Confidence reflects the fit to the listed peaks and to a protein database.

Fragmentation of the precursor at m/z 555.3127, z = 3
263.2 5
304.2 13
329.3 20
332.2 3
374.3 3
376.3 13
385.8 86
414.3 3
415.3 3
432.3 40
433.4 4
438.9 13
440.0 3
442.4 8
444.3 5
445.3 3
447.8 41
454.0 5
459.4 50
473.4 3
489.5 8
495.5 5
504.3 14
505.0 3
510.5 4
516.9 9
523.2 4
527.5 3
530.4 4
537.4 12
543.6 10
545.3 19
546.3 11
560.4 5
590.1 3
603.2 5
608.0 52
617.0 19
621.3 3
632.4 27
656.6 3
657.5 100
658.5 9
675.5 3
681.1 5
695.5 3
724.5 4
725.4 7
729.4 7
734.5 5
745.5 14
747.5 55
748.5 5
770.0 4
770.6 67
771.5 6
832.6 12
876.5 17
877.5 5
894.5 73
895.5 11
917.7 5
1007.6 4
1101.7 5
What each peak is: 304.2 is y(2) | 329.3 is b(4)²⁺ | 374.3 is y(6)²⁺ | 385.8 is b(5)²⁺ | 414.3 is y(3)-H2O | 432.3 is y(3) | 433.4 is y(3) iso1 | 438.9 is y(7)-H2O²⁺ | 444.3 is b(2) | 447.8 is y(7)²⁺ | 459.4 is b(6)²⁺ | 504.3 is y(8)²⁺ | 516.9 is b(7)²⁺ | 527.5 is y(4)-H2O | 530.4 is a(3) | 545.3 is y(4) | 560.4 is b(8)²⁺ | 608.0 is b(9)-H2O²⁺ | 617.0 is b(9)²⁺ | 632.4 is y(5) | 657.5 is b(4) | 658.5 is b(4) iso1 | 681.1 is b(10)²⁺ | 729.4 is y(6)-H2O | 745.5 is b(11)²⁺ | 747.5 is y(6) | 748.5 is y(6) iso1 | 770.6 is b(5) | 771.5 is b(5) iso1 | 876.5 is y(7)-H2O | 894.5 is y(7) | 895.5 is y(7) iso1 | 917.7 is b(6) | 1007.6 is y(8) | 1101.7 is b(8)-H2O
Best hit: (tmt)-TLNVLFDSLQER [very high, 99%]
Modified residues: a TMT 6/10/11-plex tag on the N-terminus
Elemental formula: C71[13C]4H123N18[15N]O23
Matched intensity: 84%
Bonds covered: 9 of 11
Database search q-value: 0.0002
Source protein: Kinesin-like protein KIF20B (KIF20B, Q96Q89)
Position in protein: 175-186
Taxon: Homo sapiens
Precursor neutral mass: 1662.916 Da
Order not fixed by the main ion series: T1-L2, N3-V4

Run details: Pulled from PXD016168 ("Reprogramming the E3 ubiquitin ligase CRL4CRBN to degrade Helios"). Organism of origin: Homo sapiens. The sample: run type: fraction series; strain: Jurkat; material: cells; health: T-cell acute lymphoblastic leukemia cell line; time: 4 hours; tmt channels: vehicle (DMSO) x3, ALV1 1 µM, ALV2 1 µM; fraction: 16. The sample was digested using trypsin. Setup: Orbitrap Fusion Lumos, CID. The fragment scans are low resolution (about ±0.5 m/z).